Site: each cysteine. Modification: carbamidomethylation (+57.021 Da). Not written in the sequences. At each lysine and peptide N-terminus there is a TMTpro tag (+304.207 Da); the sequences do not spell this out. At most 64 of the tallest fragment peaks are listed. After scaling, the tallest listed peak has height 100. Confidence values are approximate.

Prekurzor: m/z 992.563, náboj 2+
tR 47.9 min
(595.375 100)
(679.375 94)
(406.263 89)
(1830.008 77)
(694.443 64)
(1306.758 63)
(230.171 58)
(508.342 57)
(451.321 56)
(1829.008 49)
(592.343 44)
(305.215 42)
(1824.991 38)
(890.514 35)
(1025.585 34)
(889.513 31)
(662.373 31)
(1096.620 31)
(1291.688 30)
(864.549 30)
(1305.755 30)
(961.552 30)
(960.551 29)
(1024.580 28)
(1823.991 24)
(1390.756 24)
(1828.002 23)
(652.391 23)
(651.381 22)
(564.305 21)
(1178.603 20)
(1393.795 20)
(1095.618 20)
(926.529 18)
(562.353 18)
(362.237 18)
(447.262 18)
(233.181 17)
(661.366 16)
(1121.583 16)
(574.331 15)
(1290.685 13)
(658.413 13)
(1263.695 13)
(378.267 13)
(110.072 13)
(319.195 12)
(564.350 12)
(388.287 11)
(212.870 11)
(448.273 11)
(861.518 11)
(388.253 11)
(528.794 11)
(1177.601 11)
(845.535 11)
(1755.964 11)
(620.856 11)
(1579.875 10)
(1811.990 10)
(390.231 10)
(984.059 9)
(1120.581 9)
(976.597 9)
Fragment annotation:
* 305.215 = intact tag
* 378.267 = a(1)
* 406.263 = b(1)
* 451.321 = y(1)
* 508.342 = y(2)
* 564.350 = a(2)
* 574.331 = b(2)-H2O
* 592.343 = b(2)
* 595.375 = y(3)
* 651.381 = a(3)
* 661.366 = b(3)-H2O
* 679.375 = b(3)
* 694.443 = y(4)
* 861.518 = a(5)
* 864.549 = y(6)
* 889.513 = b(5)
* 890.514 = b(5) isotope
* 960.551 = b(6)
* 961.552 = b(6) isotope
* 984.059 = prec-NH3++
* 1024.580 = y(7)
* 1025.585 = y(7) isotope
* 1095.618 = y(8)
* 1120.581 = b(7)
* 1177.601 = b(8)
* 1290.685 = b(9)
* 1305.755 = y(10)
Top candidate: TWSPLACGIVSGK
Certainty: 0.99
Lower-ranked matches: n/a
Modifications: only the fixed ones
Chemical formula: C77[13C]14H148N18[15N]4O24S
Matched intensity: 54%
Bond coverage: 11 of 12
Protein: Voltage-gated potassium channel subunit beta-2 (KCNAB2, Q13303)
Protein positions: 242-254
Peptide ends: one end was not made by the enzyme
Residues whose order the peaks leave open: P4-L5

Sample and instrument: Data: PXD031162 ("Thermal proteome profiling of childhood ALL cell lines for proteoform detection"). Species of origin: Homo sapiens. Digestion: trypsin. Precursors were fragmented using HCD; instrument: Q Exactive HF.